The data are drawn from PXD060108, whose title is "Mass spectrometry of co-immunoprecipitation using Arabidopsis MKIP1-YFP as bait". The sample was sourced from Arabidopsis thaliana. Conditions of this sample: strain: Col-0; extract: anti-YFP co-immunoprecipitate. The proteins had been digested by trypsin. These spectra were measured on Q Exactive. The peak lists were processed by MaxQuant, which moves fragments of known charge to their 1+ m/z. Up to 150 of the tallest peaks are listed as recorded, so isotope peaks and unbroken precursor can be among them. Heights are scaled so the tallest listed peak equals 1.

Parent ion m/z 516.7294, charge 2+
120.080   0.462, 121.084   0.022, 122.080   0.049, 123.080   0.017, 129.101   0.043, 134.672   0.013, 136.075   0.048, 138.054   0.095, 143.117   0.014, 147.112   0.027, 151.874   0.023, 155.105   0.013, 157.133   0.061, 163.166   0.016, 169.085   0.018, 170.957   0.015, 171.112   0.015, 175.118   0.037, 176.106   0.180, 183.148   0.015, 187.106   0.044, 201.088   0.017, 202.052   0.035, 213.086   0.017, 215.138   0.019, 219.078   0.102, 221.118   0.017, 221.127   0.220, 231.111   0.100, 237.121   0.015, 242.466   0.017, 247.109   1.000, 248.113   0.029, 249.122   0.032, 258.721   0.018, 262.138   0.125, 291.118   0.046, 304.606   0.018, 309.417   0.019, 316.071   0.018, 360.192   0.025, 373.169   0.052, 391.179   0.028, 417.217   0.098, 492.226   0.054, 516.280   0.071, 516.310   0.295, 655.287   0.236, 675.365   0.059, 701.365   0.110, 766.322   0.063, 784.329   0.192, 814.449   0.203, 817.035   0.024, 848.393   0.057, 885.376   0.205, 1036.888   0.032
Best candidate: FTEYTEDK
Posterior probability: 99%
Modifications: none
Molecular formula: C46H65N9O18
Calculated mass: 1031.4448 Da
Mass error: -0.5 ppm
Intensity explained: 39%
Bonds covered: 7 of 7
Neutral mass: 1031.444 Da
Residues whose order the peaks leave open: none
Peaks accounted for:
147.112 y1
262.138 y2
391.179 y3
492.226 y4
655.287 y5
784.329 y6
885.376 y7
249.122 b2
129.101 y1-H2O
373.169 y3-H2O
766.322 y6-H2O
231.111 b2-H2O
221.127 a2
120.080 Imm-F
136.075 Imm-Y
121.084 Imm-F M+1